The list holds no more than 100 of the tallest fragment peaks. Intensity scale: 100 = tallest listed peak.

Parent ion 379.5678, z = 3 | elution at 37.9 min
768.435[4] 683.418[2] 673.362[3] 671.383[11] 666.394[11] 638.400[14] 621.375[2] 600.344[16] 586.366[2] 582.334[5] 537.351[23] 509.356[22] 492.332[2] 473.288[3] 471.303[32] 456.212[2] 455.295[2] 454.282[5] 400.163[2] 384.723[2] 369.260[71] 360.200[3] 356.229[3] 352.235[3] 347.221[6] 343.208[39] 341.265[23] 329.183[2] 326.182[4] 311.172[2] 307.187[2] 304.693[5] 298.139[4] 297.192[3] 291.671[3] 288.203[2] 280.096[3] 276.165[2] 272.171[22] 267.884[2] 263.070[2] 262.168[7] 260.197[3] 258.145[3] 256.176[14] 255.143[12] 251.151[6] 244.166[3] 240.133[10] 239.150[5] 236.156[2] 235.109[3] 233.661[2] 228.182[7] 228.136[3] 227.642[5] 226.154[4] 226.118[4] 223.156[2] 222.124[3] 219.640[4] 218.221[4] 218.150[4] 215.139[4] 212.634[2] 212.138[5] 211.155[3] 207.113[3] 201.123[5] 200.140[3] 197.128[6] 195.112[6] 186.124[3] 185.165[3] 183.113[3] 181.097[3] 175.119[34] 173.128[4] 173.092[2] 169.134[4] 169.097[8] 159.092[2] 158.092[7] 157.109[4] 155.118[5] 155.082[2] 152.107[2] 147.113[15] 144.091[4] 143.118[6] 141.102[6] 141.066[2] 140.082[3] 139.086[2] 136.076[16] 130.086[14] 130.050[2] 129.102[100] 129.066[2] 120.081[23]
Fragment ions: 175.119 = y1 | 272.171 = y2 | 343.208 = y3 | 471.303 = y4 | 236.156 = y4²⁺ | 600.344 = y5 | 671.383 = y6 | 768.435 = y7 | 384.723 = y7²⁺ | 256.176 = b2 | 369.260 = b3 | 233.661 = b4²⁺ | 537.351 = b5 | 666.394 = b6 | 157.109 = y1-H2O | 158.092 = y1-NH3 | 255.143 = y2-NH3 | 326.182 = y3-NH3 | 454.282 = y4-NH3 | 227.642 = y4-NH3²⁺ | 582.334 = y5-H2O | 291.671 = y5-H2O²⁺ | 239.150 = b2-NH3 | 120.081 = b2-NH3²⁺ | 352.235 = b3-NH3 | 228.182 = a2 | 341.265 = a3 | 509.356 = a5 | 638.400 = a6 | 141.102 = internal PA-CO | 169.097 = internal PA | 200.140 = internal KA | 240.133 = internal EK-H2O | 258.145 = internal EK | 297.192 = internal KAP | 298.139 = internal PAE | 311.172 = internal AEK-H2O | 329.183 = internal AEK
Top hit: RVIPAEKAPR, probability 99%
Modified residues: none | Chemical formula: C50H89N17O13 | Error: -0.9 ppm | Observed mass: 1135.682 Da | Order not shown by the fragments: R1-V2

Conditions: The peptides result from digestion with trypsin. Setup: Q Exactive, HCD.